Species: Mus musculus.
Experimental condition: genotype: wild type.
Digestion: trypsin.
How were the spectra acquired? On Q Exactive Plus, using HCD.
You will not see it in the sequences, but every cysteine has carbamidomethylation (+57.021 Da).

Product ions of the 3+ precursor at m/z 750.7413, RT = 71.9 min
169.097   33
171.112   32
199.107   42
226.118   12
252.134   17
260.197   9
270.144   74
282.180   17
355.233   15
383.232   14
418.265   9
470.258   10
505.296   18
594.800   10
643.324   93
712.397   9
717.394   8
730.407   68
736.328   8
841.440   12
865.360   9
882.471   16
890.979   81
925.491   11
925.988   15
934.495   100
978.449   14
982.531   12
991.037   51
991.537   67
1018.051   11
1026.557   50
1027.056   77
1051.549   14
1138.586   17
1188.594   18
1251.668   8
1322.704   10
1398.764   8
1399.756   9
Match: TPALSPQRPLTTQ(deam)QPQSGTLK (very low); TPALSPQRPLTTQQ(deam)PQSGTLK (very low); TPALSPQ(deam)RPLTTQQPQSGTLK (very low)
These differ only in where the modification sits.
Neutral mass: 2249.202 Da
Explained peaks, assuming the first: 169.097 = int PA, 171.112 = a2, 199.107 = b2, 226.118 = int PQ, 252.134 = b3-H2O, 260.197 = y2, 270.144 = b3, 282.180 = int PAL, 355.233 = a4, 383.232 = b4, 418.265 = y4, 470.258 = b5, 505.296 = y5, 712.397 = y7-H2O, 730.407 = y7, 841.440 = y8-NH3, 882.471 = y16-NH3(2+), 890.979 = y16(2+), 925.491 = y17-H2O(2+), 925.988 = y17-NH3(2+), 934.495 = y17(2+), 982.531 = y18-NH3(2+), 991.037 = y18(2+), 991.537 = y18(2+)+i, 1018.051 = y19-NH3(2+), 1026.557 = y19(2+), 1027.056 = y19(2+)+i